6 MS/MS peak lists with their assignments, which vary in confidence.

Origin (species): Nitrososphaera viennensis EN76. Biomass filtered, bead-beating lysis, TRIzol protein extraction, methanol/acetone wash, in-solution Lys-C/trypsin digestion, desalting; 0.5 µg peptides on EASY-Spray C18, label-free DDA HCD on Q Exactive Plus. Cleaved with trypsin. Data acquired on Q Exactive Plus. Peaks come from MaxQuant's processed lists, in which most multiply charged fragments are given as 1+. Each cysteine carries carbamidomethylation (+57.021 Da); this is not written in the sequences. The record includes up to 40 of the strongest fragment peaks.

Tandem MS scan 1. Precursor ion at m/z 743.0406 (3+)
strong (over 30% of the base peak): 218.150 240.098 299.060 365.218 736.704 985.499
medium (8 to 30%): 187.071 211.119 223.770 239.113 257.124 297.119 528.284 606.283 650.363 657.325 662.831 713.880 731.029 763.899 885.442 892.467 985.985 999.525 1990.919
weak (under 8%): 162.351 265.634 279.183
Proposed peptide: none found

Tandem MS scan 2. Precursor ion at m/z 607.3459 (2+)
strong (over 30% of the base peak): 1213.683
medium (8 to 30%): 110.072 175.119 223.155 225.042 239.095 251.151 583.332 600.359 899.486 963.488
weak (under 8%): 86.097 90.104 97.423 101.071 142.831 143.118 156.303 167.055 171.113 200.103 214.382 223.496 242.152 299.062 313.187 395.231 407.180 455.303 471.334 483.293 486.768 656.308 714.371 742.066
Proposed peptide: GLAQLMPATRR, 90%
Formula: C51H92N18O14S; Error: +0.9 ppm; Matched intensity: 54%; Source protein: Elongation factor 2 (fusA, A0A060HQK7); Organism: Nitrososphaera viennensis
Fragment annotation: 1213.683 is parent | 175.119 is y1 | 600.359 is y5 | 583.332 is y5-NH3 | 171.113 is b2 | 143.118 is a2 | 101.071 is Imm-Q | 242.152 is b3 | 86.097 is Imm-L/I | 483.293 is b5 | 714.371 is y6-NH3

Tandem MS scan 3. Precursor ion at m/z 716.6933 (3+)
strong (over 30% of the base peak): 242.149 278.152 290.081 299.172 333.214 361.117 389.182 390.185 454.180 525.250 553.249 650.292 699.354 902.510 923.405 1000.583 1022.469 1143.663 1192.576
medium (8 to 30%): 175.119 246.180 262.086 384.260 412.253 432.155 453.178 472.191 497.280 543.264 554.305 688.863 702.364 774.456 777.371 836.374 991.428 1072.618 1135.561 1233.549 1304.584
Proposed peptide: unassigned

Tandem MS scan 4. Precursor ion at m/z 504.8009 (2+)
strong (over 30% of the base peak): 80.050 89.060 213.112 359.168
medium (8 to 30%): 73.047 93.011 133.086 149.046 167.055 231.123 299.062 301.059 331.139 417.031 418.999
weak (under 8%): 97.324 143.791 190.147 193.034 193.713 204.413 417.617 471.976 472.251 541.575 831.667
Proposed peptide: none found

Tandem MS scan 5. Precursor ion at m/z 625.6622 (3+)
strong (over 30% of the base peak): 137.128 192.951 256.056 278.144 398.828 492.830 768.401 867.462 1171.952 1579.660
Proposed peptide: LEENHKGTVVDIVHER, 60%
Fragment annotation: 867.462 is y7 | 768.401 is y6

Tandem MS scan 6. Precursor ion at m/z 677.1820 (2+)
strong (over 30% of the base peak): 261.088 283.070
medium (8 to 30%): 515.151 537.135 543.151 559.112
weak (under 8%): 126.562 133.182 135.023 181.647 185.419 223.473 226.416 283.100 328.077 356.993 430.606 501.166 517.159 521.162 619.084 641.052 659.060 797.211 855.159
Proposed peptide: none found